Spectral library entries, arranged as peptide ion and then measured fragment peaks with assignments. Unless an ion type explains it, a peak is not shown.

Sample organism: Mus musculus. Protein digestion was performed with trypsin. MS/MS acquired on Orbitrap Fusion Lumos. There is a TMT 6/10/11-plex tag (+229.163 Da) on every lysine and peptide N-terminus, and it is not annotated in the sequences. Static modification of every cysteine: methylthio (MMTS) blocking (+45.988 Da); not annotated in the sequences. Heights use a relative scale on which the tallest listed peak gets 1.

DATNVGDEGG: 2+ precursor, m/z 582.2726
```text
#1 102.05 Th / 0.10 E immonium
#2 133.06 Th / 0.07 y2
#3 145.06 Th / 0.03 GD-28 internal
#4 169.06 Th / 0.07 EG-18 internal
#5 173.06 Th / 0.08 GD internal
#6 187.07 Th / 0.03 EG internal
#7 217.08 Th / 0.05 DE-28 internal
#8 230.17 Th / 0.06 tag ion
#9 244.09 Th / 0.11 y3-18
#10 245.08 Th / 0.13 DE internal
#11 272.12 Th / 0.06 VGD internal
#12 284.09 Th / 0.04 GDE-18 internal
#13 302.10 Th / 0.09 GDE internal
#14 345.20 Th / 0.07 b1
#15 359.12 Th / 0.03 y4-18
#16 388.24 Th / 0.03 a2
#17 416.23 Th / 0.13 b2
#18 499.27 Th / 0.06 b3-18
#19 517.28 Th / 0.21 b3
#20 603.33 Th / 0.09 a4
#21 613.31 Th / 0.06 b4-18
#22 631.32 Th / 1.00 b4
#23 702.40 Th / 0.16 a5
#24 730.39 Th / 0.23 b5
#25 770.39 Th / 0.05 b6-17
#26 787.41 Th / 0.18 b6
#27 885.41 Th / 0.06 b7-17
#28 902.44 Th / 0.39 b7
```
Match confidence: 99%

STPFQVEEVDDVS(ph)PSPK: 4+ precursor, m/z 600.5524
```text
#1 101.07 Th / 0.07 Q immonium
#2 201.12 Th / 0.07 VE-28 internal
#3 229.12 Th / 0.12 VE internal
#4 230.17 Th / 0.18 tag ion
#5 237.17 Th / 0.25 y2^2
#6 241.08 Th / 0.09 EE-18 internal
#7 259.09 Th / 0.12 EE internal
#8 330.13 Th / 0.06 VDD internal
#9 340.15 Th / 0.06 VEE-18 internal
#10 358.16 Th / 0.09 VEE internal
#11 363.72 Th / 0.13 y5-98^2
#12 376.28 Th / 0.28 y1
#13 400.24 Th / 0.11 b2-18
#14 413.26 Th / 0.09 y6-98^2
#15 418.25 Th / 0.71 b2
#16 473.33 Th / 1.00 y2
#17 528.28 Th / 0.13 y8-98^2
#18 560.36 Th / 0.25 y3
#19 577.82 Th / 0.07 y9-98^2
#20 634.38 Th / 0.11 a4
#21 657.41 Th / 0.19 y4
#22 662.37 Th / 0.51 b4
#23 726.44 Th / 0.08 y5-98
#24 762.43 Th / 0.09 a5
#25 790.43 Th / 0.54 b5
#26 825.50 Th / 0.10 y6-98
#27 889.50 Th / 0.09 b6
#28 940.53 Th / 0.07 y7-98
#29 1055.56 Th / 0.11 y8-98
```
Match confidence: 99%